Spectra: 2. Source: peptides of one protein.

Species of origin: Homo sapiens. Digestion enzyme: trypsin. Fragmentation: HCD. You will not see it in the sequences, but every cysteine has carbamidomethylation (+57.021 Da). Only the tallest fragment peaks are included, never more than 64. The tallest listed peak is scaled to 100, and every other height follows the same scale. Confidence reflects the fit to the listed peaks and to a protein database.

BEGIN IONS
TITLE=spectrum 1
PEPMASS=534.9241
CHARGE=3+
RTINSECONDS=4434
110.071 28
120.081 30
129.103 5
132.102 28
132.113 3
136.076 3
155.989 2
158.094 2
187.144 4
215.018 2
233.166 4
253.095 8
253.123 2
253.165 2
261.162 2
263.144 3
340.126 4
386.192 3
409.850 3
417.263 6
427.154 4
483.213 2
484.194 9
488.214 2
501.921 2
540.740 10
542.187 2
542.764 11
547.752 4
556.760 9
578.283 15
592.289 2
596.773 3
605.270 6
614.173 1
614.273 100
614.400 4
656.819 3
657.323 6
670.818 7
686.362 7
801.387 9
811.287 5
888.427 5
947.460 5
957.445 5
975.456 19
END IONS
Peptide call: FLRPGDDSSHDLML (confident, 99%)
Explained peaks: immonium H 110.071; immonium F 120.081; y1 132.102; a2 233.166; int HD 253.095; b2 261.162; y2 263.144; int SHD 340.126; b3 417.263; b10-H2O++ 547.752; b10++ 556.760; b11-H2O++ 605.270; b11++ 614.273; b12++ 670.818; b6 686.362; b7 801.387; b8 888.427; a9 947.460; b9-H2O 957.445; b9 975.456

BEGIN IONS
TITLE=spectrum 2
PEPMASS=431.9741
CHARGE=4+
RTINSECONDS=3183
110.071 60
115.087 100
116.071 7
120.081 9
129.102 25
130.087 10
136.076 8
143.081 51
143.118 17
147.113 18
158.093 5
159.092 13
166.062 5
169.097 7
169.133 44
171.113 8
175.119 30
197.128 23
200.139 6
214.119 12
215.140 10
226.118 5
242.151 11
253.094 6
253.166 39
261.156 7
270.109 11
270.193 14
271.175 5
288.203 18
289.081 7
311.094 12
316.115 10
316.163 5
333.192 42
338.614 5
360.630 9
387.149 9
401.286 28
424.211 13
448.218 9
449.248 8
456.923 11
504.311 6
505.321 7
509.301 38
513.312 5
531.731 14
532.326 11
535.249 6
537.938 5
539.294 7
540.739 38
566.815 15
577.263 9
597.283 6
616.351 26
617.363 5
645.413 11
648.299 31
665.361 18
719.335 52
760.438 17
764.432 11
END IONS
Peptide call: LRPGDDSSHDLMLLR (confident, 99%)
Explained peaks: immonium H 110.071; y1-NH3 158.093; y1 175.119; b2-NH3 253.166; int PGD 270.109; b2 270.193; y2-NH3 271.175; y2 288.203; y3 401.286; y7++ 449.248; b10-H2O++ 531.731; y4 532.326; y14+++ 537.938; b5 539.294; b10++ 540.739; b11++ 597.283; y5 645.413; b13++ 719.335; y6 760.438

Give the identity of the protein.
Prostate-specific antigen (KLK3, P07288).

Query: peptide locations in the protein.
FLRPGDDSSHDLML (110-123), LRPGDDSSHDLMLLR (111-125).

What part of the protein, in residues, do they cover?
16 of 261 residues covered (6%).